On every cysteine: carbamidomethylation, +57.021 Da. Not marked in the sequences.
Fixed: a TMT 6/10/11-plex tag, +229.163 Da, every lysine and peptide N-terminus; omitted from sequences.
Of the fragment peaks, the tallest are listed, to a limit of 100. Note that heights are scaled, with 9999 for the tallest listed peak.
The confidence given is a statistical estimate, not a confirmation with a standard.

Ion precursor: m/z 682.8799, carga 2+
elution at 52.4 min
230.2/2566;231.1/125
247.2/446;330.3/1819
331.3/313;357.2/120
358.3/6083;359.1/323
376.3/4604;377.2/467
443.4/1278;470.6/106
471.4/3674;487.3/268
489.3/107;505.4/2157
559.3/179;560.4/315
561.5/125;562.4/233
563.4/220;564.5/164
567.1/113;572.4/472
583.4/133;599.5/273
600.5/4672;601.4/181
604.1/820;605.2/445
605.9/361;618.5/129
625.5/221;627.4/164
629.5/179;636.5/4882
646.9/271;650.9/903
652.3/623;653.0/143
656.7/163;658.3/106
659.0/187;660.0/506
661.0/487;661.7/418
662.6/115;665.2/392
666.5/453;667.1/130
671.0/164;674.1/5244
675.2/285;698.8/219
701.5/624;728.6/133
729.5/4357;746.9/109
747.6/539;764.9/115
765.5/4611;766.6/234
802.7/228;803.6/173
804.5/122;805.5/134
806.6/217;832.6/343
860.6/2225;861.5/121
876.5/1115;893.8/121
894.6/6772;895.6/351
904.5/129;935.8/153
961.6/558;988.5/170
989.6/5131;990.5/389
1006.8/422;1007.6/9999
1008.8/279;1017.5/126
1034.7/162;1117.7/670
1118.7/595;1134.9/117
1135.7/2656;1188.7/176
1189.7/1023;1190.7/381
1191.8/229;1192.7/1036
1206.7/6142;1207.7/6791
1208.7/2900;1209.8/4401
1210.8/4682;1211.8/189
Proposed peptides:
* QIEEMEK - firm
Calculated mass: 1363.7423 Da | Precursor error: +2.2 ppm | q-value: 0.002 | Protein match: Mitotic checkpoint serine/threonine-protein kinase BUB1 beta (BUB1B, O60566) | Taxon: Homo sapiens | Precursor neutral mass: 1363.745 Da | Order not shown by the fragments: none
Annotation: 330.3 is a_1, 358.3 is b_1, 359.1 is b_1 iso1, 376.3 is y_1, 377.2 is y_1 iso1, 443.4 is a_2, 471.4 is b_2, 487.3 is y_2-H2O, 505.4 is y_2, 572.4 is a_3, 600.5 is b_3, 601.4 is b_3 iso1, 636.5 is y_3, 674.1 is p-H2O^2+, 701.5 is a_4, 729.5 is b_4, 747.6 is y_4-H2O, 765.5 is y_4, 766.6 is y_4 iso1, 832.6 is a_5, 860.6 is b_5, 861.5 is b_5 iso1, 876.5 is y_5-H2O, 894.6 is y_5, 895.6 is y_5 iso1, 961.6 is a_6, 989.6 is b_6, 1007.6 is y_6, 1008.8 is y_6 iso1

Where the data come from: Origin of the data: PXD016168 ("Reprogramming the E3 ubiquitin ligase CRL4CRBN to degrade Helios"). The sample was prepared from Homo sapiens. Enzyme: trypsin. Instrument: Orbitrap Fusion Lumos (fragmentation by CID). Fragment masses are of low resolution, good to about 0.5 m/z.